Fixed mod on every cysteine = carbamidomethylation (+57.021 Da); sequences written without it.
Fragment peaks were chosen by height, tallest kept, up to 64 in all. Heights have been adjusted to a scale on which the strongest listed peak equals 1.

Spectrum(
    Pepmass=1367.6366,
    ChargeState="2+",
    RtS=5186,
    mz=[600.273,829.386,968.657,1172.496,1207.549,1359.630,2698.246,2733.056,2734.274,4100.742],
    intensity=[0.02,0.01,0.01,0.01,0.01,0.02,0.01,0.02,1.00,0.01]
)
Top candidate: VSLEM[Oxidation]EGGSSTILLEEDVTQDFYR - weak, 60%
Labelled peaks: 600.27 (y4); 829.39 (y6); 1207.55 (b12); 2734.27 (precursor)

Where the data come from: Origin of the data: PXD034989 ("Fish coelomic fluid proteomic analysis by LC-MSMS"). Peptides were produced with trypsin as the protease. For these measurements the instrument was timsTOF Pro.